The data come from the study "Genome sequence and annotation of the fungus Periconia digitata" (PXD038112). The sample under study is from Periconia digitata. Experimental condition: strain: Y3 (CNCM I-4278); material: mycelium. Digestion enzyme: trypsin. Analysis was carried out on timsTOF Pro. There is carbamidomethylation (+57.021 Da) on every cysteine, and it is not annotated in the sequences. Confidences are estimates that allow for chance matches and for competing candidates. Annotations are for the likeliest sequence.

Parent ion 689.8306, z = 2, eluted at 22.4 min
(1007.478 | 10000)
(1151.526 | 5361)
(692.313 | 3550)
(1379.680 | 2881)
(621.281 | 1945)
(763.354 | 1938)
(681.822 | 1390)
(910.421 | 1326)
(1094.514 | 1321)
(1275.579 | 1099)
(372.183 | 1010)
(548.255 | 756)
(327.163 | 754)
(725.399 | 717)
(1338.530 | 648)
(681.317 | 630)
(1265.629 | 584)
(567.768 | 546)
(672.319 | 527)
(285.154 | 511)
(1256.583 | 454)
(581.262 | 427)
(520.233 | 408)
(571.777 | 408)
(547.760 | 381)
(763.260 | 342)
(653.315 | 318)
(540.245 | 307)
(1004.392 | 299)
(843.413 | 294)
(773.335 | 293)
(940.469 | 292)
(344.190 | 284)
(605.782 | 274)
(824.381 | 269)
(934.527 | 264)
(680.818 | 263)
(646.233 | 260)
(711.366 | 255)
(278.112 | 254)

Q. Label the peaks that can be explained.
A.
y4+: 520.23
y5+ +T: 621.28
y6+ +A: 692.31
y7+ +A: 763.35
y8+ +F: 910.42
y9+ +P: 1007.48
y10+ +S: 1094.51
y10++: 547.76
y11+ +G: 1151.53
b3+ +NLG: 285.15
b4+ +S: 372.18
a4+: 344.19
precursor-H2O++: 680.82
precursor-NH3++: 681.32

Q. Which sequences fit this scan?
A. NLGSPFAATEESR
Estimated confidence: secure

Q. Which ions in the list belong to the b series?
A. b3 and b4.

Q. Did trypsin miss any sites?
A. None were missed.

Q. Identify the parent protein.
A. ABC transporter domain-containing protein (PDIGIT_LOCUS9328, A0A9W4UJW4), residues 254 to 266.

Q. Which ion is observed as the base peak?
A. The peak at m/z 1007.478 comes from y9+, that is, the last 9 residues (PFAATEESR), charge 1+.